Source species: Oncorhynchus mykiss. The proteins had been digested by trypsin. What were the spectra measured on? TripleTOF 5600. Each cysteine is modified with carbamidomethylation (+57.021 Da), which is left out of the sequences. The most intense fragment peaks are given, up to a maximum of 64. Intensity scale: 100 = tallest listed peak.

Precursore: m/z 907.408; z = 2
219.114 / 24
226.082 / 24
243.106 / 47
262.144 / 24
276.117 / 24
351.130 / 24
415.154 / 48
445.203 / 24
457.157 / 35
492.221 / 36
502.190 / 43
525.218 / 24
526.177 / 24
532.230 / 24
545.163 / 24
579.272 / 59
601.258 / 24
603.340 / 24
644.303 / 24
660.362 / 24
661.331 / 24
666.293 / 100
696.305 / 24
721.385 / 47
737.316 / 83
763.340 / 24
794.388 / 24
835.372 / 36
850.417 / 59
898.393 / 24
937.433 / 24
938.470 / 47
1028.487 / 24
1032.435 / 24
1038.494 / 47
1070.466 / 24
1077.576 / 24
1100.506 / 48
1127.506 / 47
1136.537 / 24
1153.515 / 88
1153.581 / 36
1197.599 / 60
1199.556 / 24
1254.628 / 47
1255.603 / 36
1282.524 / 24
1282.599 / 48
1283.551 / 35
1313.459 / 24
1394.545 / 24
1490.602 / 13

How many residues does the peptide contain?
17 residues in total.

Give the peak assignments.
262.14 → y2 +DK
492.22 → y4 +TE
579.27 → y5 +S
666.29 → y6 +S
850.42 → y8 +LA
937.43 → y9 +S
1038.49 → y10 +T
1153.52 → y11 +D
219.11 → b2 +AF
898.39 → parent-18^2
276.12 → SST internal

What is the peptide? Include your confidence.
AFANQEDTSLASSTEDK
Chance of being right: 99%

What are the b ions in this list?
b2.

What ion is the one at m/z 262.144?
The signal at m/z 262.144 is annotated y2: the last 2 residues (DK), charge 1+.

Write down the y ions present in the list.
y2, y4, y5, y6, y8, y9, y10 and y11.